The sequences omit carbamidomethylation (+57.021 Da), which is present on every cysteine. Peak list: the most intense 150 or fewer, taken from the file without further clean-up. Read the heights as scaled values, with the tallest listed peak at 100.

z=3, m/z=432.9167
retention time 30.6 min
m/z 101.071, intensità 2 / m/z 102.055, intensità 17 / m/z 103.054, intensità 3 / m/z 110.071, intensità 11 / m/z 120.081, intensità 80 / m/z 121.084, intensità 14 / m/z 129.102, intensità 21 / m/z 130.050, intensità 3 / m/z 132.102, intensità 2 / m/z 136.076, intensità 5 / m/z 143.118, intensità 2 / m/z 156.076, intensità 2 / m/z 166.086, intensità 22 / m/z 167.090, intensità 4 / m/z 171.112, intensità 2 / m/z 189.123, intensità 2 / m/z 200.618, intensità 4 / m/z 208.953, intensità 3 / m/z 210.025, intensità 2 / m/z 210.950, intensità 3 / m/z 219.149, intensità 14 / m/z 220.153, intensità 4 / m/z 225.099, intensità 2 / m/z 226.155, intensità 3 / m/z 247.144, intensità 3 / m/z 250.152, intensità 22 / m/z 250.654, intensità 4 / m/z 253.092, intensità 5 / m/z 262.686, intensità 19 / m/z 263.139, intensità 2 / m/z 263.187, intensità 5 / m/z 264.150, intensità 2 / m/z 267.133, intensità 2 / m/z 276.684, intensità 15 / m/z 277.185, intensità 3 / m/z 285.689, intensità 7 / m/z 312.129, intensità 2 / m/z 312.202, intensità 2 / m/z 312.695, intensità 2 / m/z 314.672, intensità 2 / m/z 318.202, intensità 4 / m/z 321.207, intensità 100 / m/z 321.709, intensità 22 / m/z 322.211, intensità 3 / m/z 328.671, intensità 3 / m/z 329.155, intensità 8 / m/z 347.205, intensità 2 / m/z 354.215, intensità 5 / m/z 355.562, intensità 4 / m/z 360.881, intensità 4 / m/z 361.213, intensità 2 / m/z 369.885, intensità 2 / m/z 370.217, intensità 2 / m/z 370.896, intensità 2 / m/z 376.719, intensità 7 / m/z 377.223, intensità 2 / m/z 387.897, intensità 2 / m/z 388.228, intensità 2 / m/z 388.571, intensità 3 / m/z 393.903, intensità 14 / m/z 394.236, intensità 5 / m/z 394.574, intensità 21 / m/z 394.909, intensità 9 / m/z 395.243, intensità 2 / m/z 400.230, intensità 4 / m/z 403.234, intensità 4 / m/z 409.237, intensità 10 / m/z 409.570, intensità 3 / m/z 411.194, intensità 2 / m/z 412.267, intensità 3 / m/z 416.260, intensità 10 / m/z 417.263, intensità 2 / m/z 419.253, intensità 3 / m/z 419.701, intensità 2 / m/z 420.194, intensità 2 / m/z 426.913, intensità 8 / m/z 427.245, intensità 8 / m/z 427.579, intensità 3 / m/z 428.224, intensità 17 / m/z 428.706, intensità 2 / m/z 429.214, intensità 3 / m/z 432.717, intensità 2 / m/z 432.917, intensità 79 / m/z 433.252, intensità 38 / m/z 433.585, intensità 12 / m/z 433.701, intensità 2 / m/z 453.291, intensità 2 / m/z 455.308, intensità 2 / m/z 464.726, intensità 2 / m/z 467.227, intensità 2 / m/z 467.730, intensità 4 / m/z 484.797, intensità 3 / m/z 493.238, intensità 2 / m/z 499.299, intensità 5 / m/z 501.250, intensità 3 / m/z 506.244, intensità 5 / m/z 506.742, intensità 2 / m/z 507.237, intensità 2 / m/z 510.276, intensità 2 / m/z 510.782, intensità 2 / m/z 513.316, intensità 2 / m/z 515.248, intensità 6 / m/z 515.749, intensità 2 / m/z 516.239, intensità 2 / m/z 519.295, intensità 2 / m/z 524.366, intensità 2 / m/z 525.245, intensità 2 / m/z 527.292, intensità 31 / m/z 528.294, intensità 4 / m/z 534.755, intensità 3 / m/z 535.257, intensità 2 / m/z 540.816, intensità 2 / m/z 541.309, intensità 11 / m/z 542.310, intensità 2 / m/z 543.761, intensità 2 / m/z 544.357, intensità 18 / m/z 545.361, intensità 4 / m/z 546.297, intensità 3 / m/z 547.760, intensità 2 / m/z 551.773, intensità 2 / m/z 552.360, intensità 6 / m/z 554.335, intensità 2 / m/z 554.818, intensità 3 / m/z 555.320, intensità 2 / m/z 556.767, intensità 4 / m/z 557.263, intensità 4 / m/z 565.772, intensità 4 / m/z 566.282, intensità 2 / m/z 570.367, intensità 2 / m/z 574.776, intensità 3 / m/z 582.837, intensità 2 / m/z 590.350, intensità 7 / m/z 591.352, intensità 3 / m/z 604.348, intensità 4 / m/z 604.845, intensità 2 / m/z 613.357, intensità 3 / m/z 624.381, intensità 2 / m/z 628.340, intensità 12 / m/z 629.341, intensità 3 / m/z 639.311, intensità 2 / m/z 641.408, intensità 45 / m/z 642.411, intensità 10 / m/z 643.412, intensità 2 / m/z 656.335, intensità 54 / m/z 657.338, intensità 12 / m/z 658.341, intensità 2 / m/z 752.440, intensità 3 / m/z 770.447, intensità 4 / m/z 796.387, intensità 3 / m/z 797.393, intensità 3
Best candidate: AERLGEAKPRGL
Chance of being right: 0.90
Molecular formula: C55H97N19O17
Calculated mass: 1295.7310 Da
Share of listed intensity explained: 48%
Bonds covered: 6 of 11
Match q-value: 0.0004
Measured neutral mass: 1295.728 Da
Explained peaks: {"132.10": "y1", "189.12": "y2", "570.37": "y5", "285.69": "y5^2", "641.41": "y6", "321.21": "y6^2", "770.45": "y7", "613.36": "y11^2", "409.24": "y11^3", "527.29": "b5", "264.15": "b5^2", "656.34": "b6", "328.67": "b6^2", "554.82": "b10^2", "171.11": "y2-H2O", "624.38": "y6-NH3", "312.70": "y6-NH3^2", "752.44": "y7-H2O", "376.72": "y7-H2O^2", "604.35": "y11-H2O^2", "639.31": "b6-NH3", "546.30": "b10-NH3^2", "499.30": "a5", "628.34": "a6", "426.91": "parent-H2O^3", "432.92": "parent^3", "453.29": "int. AKPR", "102.06": "Imm-E", "321.71": "y6^2 13C", "322.21": "y6^2 13C2", "377.22": "y7-H2O^2 13C", "409.57": "y11^3 13C", "427.25": "parent-H2O^3 13C", "427.58": "parent-H2O^3 13C2", "433.25": "parent^3 13C", "433.59": "parent^3 13C2", "528.29": "b5 13C", "555.32": "b10^2 13C", "604.85": "y11-H2O^2 13C", "629.34": "a6 13C", "642.41": "y6 13C", "643.41": "y6 13C2", "657.34": "b6 13C", "658.34": "b6 13C2"}
Probable co-eluting peptide: DGRVVEPKRAVA, charge 3, m/z 432.92; its peaks: b3 329.16, y4 416.26, b4 428.22, y5 544.36

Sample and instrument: The sample originates from Homo sapiens. The protease here was chymotrypsin. Spectra were recorded on Q Exactive Plus using HCD fragmentation.